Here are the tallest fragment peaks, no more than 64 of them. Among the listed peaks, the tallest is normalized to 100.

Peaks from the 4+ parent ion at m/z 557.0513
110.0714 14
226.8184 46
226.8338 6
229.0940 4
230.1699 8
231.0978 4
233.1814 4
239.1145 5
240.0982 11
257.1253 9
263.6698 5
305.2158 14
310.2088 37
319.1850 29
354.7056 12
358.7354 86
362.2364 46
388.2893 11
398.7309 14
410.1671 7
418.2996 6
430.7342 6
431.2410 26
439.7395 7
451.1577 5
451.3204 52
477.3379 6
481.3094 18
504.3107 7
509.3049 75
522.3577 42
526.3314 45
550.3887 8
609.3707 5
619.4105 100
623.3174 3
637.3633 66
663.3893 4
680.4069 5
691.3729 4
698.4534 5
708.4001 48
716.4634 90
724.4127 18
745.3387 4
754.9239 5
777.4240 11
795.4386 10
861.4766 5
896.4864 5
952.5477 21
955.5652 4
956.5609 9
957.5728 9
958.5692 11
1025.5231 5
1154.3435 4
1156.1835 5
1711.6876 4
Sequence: [+304.2071]-GFQASTEQQNNPPAK[+304.2071], probability 0.99
PTMs: a TMTpro tag on the N-terminus and a TMTpro tag on K15; Monoisotopic mass: 2224.1733 Da; Precursor error: +1.2 ppm; Backbone bonds with an ion: 11 of 14; Observed mass: 2224.176 Da; Order not shown by the fragments: Q8-N11
Identified fragments: 229.0940 (internal NN), 231.0978 (internal TE), 257.1253 (internal QQ), 305.2158 (cleaved tag), 310.2088 (y3(2+)), 358.7354 (y4(2+)), 362.2364 (b1), 451.3204 (y1), 481.3094 (a2), 509.3049 (b2), 522.3577 (y2), 609.3707 (a3), 619.4105 (y3), 637.3633 (b3), 680.4069 (a4), 691.3729 (b4-NH3), 698.4534 (y4-H2O), 708.4001 (b4), 716.4634 (y4), 777.4240 (b5-H2O), 795.4386 (b5), 896.4864 (b6), 1025.5231 (b7)

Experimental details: Cleaved with trypsin. Acquired on Orbitrap Fusion Lumos.